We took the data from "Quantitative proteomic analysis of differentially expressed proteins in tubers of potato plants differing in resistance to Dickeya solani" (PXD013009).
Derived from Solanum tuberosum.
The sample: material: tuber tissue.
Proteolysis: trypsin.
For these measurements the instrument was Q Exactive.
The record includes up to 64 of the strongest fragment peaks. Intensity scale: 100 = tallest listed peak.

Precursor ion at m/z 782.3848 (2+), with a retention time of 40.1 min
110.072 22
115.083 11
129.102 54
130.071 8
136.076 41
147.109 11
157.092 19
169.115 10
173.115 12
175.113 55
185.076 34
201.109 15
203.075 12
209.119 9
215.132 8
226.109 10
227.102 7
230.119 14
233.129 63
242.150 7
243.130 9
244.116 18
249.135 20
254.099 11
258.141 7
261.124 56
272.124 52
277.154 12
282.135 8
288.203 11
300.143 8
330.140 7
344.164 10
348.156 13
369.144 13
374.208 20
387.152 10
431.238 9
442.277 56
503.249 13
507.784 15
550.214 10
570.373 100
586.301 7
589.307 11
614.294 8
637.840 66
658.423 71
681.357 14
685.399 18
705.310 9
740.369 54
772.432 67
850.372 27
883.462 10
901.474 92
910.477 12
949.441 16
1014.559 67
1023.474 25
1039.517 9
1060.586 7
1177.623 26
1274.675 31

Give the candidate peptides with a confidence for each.
DSSPYLESDKPAVR
Conf.: 0.99

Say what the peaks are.
136.076 (imm Y), 233.129 (int. PY-CO), 261.124 (int. PY), 272.124 (int. SSP), 277.154 (int. YL), 348.156 (int. SPY), 369.144 (b4-H2O), 374.208 (int. PYL), 387.152 (b4), 442.277 (y4), 503.249 (int. PYLE), 507.784 (y9^2), 550.214 (b5), 570.373 (y5), 637.840 (y11^2), 681.357 (y12^2), 685.399 (y6), 705.310 (int. PYLESD), 772.432 (y7), 883.462 (y8-H2O), 901.474 (y8), 1014.559 (y9), 1177.623 (y10), 1274.675 (y11)

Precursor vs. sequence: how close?
-1.7 ppm, based on a calculated m/z of 782.3861.

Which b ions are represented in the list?
b4 and b5.